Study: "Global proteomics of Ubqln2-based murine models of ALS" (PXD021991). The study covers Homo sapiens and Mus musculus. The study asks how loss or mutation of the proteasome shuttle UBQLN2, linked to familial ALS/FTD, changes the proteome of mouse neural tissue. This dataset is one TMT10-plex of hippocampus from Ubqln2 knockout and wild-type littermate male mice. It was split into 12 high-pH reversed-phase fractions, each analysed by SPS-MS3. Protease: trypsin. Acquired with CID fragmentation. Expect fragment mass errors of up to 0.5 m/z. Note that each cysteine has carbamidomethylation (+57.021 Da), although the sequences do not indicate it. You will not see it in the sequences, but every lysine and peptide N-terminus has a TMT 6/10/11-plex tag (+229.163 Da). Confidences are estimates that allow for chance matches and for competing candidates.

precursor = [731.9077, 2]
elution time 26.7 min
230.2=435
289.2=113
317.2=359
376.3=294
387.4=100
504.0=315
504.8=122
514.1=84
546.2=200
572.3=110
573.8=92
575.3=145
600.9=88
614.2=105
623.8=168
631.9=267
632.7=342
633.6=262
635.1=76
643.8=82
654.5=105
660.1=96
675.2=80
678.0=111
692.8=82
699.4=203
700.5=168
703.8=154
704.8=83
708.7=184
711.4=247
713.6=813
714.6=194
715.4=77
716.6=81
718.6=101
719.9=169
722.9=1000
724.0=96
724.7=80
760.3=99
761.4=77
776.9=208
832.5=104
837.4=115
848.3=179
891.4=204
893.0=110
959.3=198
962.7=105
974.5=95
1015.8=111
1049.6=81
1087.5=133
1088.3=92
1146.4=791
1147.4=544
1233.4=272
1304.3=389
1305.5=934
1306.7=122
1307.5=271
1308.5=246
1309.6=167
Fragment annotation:
a1+: 289.2
b1+: 317.2
y1+: 376.3
y2+: 504.0
b4+: 572.3
y8++: 573.8
y3+: 632.7
p-H2O++: 722.9
y4+: 760.3
y5+: 891.4
b7+: 959.3
y6+: 962.7
y7+: 1049.6
b8+: 1087.5
b8+ isotope: 1088.3
y8+: 1146.4
y8+ isotope: 1147.4
Leading candidate: SPSAMQQQK, 0.99
PTMs: only the fixed ones
Error: -0.5 ppm
Intensity explained: 36%
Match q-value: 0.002
Neutral mass: 1461.801 Da